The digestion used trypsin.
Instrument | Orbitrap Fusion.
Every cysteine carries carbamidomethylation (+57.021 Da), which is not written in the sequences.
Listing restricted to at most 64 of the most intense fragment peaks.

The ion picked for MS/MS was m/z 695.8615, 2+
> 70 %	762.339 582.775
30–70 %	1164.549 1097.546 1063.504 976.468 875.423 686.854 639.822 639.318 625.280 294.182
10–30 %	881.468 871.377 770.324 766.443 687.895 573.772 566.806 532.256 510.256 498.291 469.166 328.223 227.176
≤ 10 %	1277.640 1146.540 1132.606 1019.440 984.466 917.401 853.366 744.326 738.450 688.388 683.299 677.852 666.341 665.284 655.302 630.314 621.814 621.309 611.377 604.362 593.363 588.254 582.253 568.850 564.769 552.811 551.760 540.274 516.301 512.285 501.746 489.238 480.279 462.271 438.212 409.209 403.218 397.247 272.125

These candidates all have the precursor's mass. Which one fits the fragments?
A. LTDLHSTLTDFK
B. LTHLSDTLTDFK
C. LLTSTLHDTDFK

Candidate C: LLTSTLHDTDFK. Matched fragment ions of the b and y series: 7 for A, 7 for B and 20 for C.

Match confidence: 0.99
Peak annotations:
294.182: y2+
409.209: y3+
510.256: y4+
625.280: y5+
762.339: y6+
875.423: y7+
438.212: y7++
976.468: y8+
1063.504: y9+
532.256: y9++
1164.549: y10+
582.775: y10++
1277.640: y11+
639.318: y11++
227.176: b2+
328.223: b3+
516.301: b5+
766.443: b7+
881.468: b8+
1097.546: b10+
744.326: y6-H2O+
1146.540: y10-H2O+
573.772: y10-H2O++
630.314: y11-H2O++
397.247: b4-H2O+
498.291: b5-H2O+
611.377: b6-H2O+
540.274: b10-H2O++
738.450: a7+
686.854: precursor-H2O++
403.218: internal-LTST
469.166: internal-HDTD
639.822: y11++ isotope